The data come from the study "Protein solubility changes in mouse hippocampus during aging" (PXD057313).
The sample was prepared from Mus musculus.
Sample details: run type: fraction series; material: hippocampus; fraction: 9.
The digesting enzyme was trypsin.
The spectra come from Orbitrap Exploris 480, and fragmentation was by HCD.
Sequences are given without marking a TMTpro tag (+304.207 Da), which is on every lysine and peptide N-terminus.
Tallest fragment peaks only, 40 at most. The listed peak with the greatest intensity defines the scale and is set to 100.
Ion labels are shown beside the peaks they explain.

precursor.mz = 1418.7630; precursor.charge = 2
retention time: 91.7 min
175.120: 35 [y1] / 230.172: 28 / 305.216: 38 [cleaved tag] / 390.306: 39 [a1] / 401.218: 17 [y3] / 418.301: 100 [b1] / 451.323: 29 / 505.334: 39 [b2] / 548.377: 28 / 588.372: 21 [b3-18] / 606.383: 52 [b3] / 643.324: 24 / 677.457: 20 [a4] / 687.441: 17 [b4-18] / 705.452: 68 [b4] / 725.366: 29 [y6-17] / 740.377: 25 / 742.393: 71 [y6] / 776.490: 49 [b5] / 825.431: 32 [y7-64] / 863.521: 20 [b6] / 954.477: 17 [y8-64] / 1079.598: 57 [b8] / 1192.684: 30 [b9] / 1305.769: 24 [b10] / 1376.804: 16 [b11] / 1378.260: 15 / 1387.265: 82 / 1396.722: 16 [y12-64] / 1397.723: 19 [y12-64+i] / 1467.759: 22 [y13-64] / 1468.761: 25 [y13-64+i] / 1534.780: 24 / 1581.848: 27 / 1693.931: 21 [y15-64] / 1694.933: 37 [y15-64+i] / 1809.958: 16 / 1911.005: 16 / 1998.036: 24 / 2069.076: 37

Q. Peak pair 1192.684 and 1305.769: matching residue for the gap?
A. The separation is 113.085, consistent with leucine or isoleucine (L/I) at residue mass 113.084.

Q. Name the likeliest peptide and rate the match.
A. {"LSTVASTDILATVLEEM[Oxidation]PPFPER": "secure, 99%"}